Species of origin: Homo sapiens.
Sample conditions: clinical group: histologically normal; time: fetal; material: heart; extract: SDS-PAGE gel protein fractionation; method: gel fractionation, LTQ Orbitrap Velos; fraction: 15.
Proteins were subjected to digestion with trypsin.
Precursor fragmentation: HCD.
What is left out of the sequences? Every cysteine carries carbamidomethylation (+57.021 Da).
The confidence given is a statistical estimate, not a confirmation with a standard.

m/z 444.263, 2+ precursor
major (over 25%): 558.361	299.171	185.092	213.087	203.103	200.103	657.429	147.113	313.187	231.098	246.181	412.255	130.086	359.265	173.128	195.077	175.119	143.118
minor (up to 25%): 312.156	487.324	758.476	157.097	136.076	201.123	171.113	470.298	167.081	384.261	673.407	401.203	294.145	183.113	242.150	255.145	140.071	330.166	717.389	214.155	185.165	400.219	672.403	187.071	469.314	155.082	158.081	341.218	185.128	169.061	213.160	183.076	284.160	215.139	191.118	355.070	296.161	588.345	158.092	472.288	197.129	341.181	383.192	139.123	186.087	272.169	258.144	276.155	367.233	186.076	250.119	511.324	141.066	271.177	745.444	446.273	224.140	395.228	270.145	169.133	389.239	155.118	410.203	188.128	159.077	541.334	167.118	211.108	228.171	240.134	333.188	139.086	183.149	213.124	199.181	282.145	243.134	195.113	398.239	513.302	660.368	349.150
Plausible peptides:
1) (ac)-STVAQLVK	99%
Elemental formula: C39H70N10O13; Protein match: ATP synthase F(1) complex subunit alpha, mitochondrial (ATP5F1A, P25705); Organism: Homo sapiens
Peaks accounted for: {"y1-NH3": 130.086, "internal VA-CO": 143.118, "y1": 147.113, "internal VA": 171.113, "internal TV-CO": 173.128, "internal TV-H2O": 183.113, "internal LV-CO": 185.165, "internal AQ": 200.103, "internal TV": 201.123, "a2": 203.103, "b2-H2O": 213.087, "internal LV": 213.160, "internal QL-CO": 214.155, "y2-H2O": 228.171, "b2": 231.098, "internal QL": 242.150, "y2": 246.181, "internal VAQ": 299.171, "b3-H2O": 312.156, "internal AQL": 313.187, "b3": 330.166, "internal QLV": 341.218, "y3": 359.265, "b4-H2O": 383.192, "internal TVAQ": 400.219, "b4": 401.203, "internal VAQL": 412.255, "y4-H2O": 469.314, "y4-NH3": 470.298, "y4": 487.324, "y5-NH3": 541.334, "y5": 558.361, "y6": 657.429, "y7": 758.476}